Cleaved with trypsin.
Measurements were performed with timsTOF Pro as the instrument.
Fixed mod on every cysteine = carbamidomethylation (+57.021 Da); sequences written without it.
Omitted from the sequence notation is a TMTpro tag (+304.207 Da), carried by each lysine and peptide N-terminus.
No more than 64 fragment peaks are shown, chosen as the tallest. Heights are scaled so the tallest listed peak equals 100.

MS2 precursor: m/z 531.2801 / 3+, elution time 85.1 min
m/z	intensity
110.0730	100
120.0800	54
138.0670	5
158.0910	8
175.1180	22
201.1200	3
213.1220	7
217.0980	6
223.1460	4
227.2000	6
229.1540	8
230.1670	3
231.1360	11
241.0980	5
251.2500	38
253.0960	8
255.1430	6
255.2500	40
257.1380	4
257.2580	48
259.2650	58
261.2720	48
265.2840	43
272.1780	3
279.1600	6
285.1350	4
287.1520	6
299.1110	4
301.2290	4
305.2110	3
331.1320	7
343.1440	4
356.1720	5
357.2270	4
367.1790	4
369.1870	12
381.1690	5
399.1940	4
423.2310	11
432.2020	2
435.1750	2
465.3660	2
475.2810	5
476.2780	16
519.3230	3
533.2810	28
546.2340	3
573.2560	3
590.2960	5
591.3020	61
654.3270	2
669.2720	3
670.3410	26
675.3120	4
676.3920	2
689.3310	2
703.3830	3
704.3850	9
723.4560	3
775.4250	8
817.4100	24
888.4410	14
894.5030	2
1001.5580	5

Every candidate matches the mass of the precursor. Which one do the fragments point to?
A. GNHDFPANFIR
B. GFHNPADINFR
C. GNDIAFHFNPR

C
Per candidate, the matched b and y ions number 2 for A, 1 for B and 9 for C.

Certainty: 0.99
Assigned peaks: imm. H at 110.0730; b3 at 591.3020; imm. F at 120.0800; y4 at 533.2810; y5 at 670.3410; y6 at 817.4100; y1 at 175.1180; b2 at 476.2780; y7 at 888.4410; y3-NH3 at 369.1870; b4 at 704.3850; b5 at 775.4250; y1-NH3 at 158.0910; y2-NH3 at 255.1430; int. AFH at 356.1720; int. FH at 285.1350; int. FH-CO at 257.1380; tag ion at 305.2110; int. FHF at 432.2020; a4 at 676.3920